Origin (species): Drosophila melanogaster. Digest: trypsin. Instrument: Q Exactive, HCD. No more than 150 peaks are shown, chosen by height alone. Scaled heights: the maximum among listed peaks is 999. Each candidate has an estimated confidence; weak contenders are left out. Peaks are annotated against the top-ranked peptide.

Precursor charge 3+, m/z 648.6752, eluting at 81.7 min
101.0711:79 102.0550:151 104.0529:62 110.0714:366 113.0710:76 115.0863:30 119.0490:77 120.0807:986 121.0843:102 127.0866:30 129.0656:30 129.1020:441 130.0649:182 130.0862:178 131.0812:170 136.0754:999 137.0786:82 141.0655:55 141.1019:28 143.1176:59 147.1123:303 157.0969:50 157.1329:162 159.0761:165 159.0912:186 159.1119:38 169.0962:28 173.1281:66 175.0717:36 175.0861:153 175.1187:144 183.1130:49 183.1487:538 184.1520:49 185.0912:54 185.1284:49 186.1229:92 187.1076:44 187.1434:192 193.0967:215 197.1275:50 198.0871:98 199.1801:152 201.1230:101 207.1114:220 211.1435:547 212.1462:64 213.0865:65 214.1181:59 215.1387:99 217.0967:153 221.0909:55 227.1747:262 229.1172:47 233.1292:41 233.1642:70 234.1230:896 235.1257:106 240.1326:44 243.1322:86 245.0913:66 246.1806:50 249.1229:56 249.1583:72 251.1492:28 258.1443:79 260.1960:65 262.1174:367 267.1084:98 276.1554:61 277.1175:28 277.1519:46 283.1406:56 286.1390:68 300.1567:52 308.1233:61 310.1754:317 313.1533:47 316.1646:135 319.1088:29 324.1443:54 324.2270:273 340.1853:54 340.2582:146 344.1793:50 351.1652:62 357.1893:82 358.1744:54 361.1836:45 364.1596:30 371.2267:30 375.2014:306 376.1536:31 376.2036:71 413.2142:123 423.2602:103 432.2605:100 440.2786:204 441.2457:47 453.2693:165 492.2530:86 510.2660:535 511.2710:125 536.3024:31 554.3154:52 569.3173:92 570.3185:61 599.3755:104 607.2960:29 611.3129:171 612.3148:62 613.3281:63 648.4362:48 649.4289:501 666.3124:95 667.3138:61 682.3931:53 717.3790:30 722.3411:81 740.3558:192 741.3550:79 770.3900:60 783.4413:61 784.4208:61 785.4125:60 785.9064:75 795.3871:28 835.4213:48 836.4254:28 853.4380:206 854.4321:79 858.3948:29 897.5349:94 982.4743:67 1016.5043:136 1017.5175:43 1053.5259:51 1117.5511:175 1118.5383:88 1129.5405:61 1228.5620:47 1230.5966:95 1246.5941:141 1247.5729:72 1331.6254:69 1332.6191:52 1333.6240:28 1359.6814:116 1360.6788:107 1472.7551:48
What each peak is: 147.1123 -> y1, 276.1554 -> y2, 413.2142 -> y3, 207.1114 -> y3(2+), 510.2660 -> y4, 611.3129 -> y5, 740.3558 -> y6, 853.4380 -> y7, 1016.5043 -> y8, 1117.5511 -> y9, 1246.5941 -> y10, 1359.6814 -> y11, 1472.7551 -> y12, 785.4125 -> y13(2+), 262.1174 -> b2, 375.2014 -> b3, 129.1020 -> y1-H2O, 130.0862 -> y1-NH3, 258.1443 -> y2-H2O, 492.2530 -> y4-H2O, 722.3411 -> y6-H2O, 835.4213 -> y7-H2O, 245.0913 -> b2-NH3, 357.1893 -> b3-H2O, 358.1744 -> b3-NH3, 234.1230 -> a2, 183.1487 -> int. LP-CO, 199.1801 -> int. LL-CO, 211.1435 -> int. LP, 215.1387 -> int. LE-CO, 227.1747 -> int. LL, 243.1322 -> int. LE, 249.1583 -> int. YL-CO, 267.1084 -> int. HE, 277.1519 -> int. YL, 324.2270 -> int. LPL, 344.1793 -> int. LET, 364.1596 -> int. PHE, 453.2693 -> int. PLLE, 554.3154 -> int. PLLET, 717.3790 -> int. PLLETY, 102.0550 -> immonium E, 110.0714 -> immonium H, 120.0807 -> immonium F, 136.0754 -> immonium Y, 121.0843 -> immonium F+i, 137.0786 -> immonium Y+i, 184.1520 -> int. LP-CO+i, 212.1462 -> int. LP+i, 235.1257 -> a2+i, 376.2036 -> b3+i, 511.2710 -> y4+i, 612.3148 -> y5+i, 741.3550 -> y6+i, 836.4254 -> y7-H2O+i, 1360.6788 -> y11+i
Possible identities: {"NFLPLLETYLETPHEK": "99%"}
Modified residues: none
Elemental formula: C91H138N20O27
Calculated monoisotopic mass: 1943.0040 Da
Error: -0.1 ppm
Share of listed intensity explained: 59%
Cleavages seen: 14 of 15